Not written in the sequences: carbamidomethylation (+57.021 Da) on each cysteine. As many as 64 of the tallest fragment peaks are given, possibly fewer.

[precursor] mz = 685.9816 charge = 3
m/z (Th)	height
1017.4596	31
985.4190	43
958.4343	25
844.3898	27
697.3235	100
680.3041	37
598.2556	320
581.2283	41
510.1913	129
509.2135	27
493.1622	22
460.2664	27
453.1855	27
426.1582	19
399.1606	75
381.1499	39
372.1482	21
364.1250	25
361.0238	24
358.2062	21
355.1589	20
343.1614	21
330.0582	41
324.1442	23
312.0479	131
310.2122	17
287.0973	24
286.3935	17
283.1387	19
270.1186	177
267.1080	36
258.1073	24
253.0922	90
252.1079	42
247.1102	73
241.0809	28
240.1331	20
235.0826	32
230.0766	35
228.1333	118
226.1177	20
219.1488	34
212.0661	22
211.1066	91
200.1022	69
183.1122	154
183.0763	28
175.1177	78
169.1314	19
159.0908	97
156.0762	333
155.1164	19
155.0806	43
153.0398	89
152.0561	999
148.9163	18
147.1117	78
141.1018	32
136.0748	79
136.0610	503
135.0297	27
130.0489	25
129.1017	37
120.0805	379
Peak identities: y1 +H (156.0762); y2 +N (270.1186); y3 +E (399.1606); y5 +AQ (598.2556); y6 +V (697.3235); y7 +F (844.3898); y8 +N (958.4343); b2 +LN (228.1333); b3 +D (343.1614); b11^2 (680.3041); y2-18 (252.1079); y2-17 (253.0922); y3-18 (381.1499); y4-18 (509.2135); y4-17 (510.1913); y5-17 (581.2283); b2-17 (211.1066); int(NDG) (287.0973); int(QEN) (372.1482); int(WHE) (453.1855); imm(F) (120.0805); imm(W) (159.0908)
Sequence: LNDGFWHEVNFVAQENH
Probability: 99%
Mods: none
Formula: C93H126N26O28
Error: -0.3 ppm
Protein's organism: Mus musculus
Observed mass: 2054.923 Da
Peptide ends: one end was not made by the enzyme
Order not fixed by the main ion series: L1-N2, G4-V9, A13-Q14

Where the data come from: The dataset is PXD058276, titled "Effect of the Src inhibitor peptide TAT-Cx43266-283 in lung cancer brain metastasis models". Taxonomy: Mus musculus. Lysis in 8 M urea/HEPES with phosphatase inhibitors, reduction with DTT, alkylation with iodoacetamide, immobilized trypsin digestion, AssayMAP Bravo desalting and TiO2 phosphopeptide enrichment; LC-MS/MS on a Q Exactive. The sample: extract: phosphopeptides (titanium dioxide enrichment). Protein cleavage by trypsin. For these measurements the instrument was Q Exactive.